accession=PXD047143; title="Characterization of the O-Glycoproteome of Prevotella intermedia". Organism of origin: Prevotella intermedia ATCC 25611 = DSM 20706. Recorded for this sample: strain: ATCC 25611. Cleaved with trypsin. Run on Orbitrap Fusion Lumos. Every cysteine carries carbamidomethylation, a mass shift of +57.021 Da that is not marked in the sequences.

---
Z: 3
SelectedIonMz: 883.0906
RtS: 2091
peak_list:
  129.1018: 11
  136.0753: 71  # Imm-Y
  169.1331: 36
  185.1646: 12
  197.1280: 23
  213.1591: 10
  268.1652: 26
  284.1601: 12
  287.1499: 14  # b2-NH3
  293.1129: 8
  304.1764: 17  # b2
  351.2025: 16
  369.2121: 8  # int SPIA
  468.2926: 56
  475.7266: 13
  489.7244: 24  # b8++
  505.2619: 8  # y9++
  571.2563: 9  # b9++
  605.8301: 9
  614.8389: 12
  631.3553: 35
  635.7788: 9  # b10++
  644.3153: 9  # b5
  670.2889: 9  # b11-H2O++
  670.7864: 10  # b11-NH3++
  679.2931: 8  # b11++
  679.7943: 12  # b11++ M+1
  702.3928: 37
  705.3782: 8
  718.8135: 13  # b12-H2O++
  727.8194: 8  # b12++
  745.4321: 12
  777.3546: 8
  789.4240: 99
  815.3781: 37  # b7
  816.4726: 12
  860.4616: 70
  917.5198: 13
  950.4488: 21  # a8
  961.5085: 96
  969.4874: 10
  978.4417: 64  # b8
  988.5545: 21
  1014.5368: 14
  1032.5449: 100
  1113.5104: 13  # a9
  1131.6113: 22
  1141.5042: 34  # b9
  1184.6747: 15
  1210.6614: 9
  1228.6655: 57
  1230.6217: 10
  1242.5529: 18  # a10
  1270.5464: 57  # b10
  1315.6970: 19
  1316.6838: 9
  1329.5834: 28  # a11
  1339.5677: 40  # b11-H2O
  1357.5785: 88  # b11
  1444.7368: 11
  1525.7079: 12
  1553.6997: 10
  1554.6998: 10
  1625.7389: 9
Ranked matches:
1) FRPNEGNYYESPIATASAYPLMR	90%
PTMs: none | Formula: C119H175N31O36S | Theoretical neutral mass: 2646.2537 Da | Precursor mass error: -1.4 ppm | Backbone bonds with an ion: 9 of 22 | Source protein: RagB/SusD family nutrient uptake outer membrane protein (CLI71_09520, A0A2A6ECQ6) | Protein positions: 389-411 | Stretches of unproven order: F1-R2, P3-E5, G6-N7, I13-A14, T15-R23